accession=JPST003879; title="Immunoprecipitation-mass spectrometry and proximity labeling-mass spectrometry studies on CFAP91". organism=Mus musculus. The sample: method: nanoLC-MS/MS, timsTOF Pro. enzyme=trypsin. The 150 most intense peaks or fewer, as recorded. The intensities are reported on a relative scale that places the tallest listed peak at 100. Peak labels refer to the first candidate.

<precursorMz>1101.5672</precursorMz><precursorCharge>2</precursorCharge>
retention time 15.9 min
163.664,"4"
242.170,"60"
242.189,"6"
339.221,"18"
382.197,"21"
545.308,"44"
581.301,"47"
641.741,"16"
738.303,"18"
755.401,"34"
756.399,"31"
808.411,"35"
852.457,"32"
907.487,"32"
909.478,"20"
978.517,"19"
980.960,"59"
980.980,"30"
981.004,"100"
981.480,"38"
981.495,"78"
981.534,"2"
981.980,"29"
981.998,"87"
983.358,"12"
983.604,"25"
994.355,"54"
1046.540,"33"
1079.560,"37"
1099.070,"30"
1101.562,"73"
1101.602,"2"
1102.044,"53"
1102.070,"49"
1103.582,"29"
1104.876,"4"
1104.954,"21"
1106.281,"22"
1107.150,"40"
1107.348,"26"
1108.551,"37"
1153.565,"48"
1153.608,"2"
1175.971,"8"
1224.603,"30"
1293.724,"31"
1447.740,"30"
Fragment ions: 581.301 [y5]; 808.411 [y8 +GAV]; 907.487 [y9 +V]; 978.517 [y10 +A]; 1447.740 [y15]; 981.004 [y20(2+)]; 755.401 [b7]; 852.457 [b8 +P]; 1153.565 [b11 +TEA]; 1224.603 [b12 +A]; 1103.582 [y12-NH3]; 1101.562 [parent(2+)]; 756.399 [b7 13C]; 1102.070 [parent(2+) 13C]
Proposed peptides:
1. [Carbamidomethyl]-LAPITSDPTEAAAVGAVEASFK (confidence 0.35)
Observed mass: 2201.120 Da